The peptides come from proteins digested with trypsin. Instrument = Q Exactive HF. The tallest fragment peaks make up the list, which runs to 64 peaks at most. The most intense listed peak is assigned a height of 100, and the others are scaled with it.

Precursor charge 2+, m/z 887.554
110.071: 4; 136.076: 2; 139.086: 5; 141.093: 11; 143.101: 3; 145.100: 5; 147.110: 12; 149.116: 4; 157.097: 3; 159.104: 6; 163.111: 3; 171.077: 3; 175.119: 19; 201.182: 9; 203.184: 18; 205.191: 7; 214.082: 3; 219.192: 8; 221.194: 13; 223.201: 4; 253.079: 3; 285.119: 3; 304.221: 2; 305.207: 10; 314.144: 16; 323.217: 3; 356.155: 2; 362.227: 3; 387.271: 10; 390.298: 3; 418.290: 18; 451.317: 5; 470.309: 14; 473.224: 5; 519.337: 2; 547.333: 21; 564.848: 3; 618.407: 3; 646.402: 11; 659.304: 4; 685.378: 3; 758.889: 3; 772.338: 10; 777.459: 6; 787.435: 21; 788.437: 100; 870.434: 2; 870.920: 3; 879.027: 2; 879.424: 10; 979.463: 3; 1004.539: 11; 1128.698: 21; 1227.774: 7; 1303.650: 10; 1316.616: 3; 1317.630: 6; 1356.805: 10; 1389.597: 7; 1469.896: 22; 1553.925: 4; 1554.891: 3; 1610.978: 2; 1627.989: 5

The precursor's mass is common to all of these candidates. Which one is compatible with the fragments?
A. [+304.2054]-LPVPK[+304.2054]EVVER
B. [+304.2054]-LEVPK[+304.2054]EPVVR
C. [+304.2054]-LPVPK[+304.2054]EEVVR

B = [+304.2054]-LEVPK[+304.2054]EPVVR. Matches among the b and y ions: 3 for A, 9 for B and 3 for C.

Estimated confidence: very high, 98%
Fragment matches: 175.119: y1, 390.298: a1, 418.290: b1, 470.309: y4, 519.337: a2, 547.333: b2, 564.848: y7(2+), 618.407: a3, 646.402: b3, 879.027: precursor-NH3(2+), 1128.698: y7, 1227.774: y8, 1356.805: y9